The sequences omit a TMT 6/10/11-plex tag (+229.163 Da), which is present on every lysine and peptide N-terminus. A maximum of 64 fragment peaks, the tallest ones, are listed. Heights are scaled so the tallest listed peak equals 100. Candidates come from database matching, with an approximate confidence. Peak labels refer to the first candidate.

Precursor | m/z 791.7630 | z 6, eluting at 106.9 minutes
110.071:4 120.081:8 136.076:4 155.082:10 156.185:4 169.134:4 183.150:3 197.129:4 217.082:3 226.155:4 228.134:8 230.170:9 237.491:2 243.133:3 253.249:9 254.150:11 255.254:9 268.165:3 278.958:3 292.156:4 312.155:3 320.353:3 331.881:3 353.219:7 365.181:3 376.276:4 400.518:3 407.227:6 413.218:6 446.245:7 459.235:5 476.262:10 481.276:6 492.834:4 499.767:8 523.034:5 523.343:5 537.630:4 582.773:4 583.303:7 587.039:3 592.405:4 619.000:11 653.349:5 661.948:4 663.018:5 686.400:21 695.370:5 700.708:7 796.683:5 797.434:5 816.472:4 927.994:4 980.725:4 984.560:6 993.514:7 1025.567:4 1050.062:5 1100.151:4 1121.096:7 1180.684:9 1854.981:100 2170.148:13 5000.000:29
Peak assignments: 476.26 is y4, 686.40 is y6, 984.56 is y9, 1180.68 is y11, 446.25 is b2, 583.30 is b3, 292.16 is b3++, 413.22 is b5++, 1854.98 is b12, 927.99 is b12++, 619.00 is b12+++, 993.51 is b13++, 1050.06 is b14++, 2170.15 is b15, 1121.10 is b16++, 459.24 is y4-NH3, 797.43 is y7-NH3, 155.08 is int PG, 169.13 is int PV-CO, 197.13 is int PV, 217.08 is int SE, 228.13 is int VQ, 243.13 is int IE, 254.15 is int PGV, 268.17 is int IPG, 312.16 is int VDP, 353.22 is int PGVV, 481.28 is int PGVVQ, 110.07 is Imm-H, 120.08 is Imm-F, 230.17 is cleaved tag
Matches:
- TDHIEVDKETLDMLAALGMSEIPGVVQVDPVAVQPIPFGR - good
Molecular formula: C206[13C]8H348N50[15N]2O64S2; Calculated monoisotopic mass: 4744.5225 Da; Explained intensity: 65%; Bond coverage: 12 of 39; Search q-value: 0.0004; Source protein: 40S ribosomal protein S17 (KIW84_062275, A0A9D4W6G4); Residues: 149-188; Order taken from the database: T1-D2, I4-E5, V6-D12, L17-D29, P30-V31, A32-Q34, P35-I36, P37-R40

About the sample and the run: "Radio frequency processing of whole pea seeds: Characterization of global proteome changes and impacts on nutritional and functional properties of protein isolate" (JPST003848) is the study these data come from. Sample: Lathyrus oleraceus subsp. oleraceus. Sample details: material: seed protein isolate. Digestion protease: trypsin. Data were collected on Q Exactive.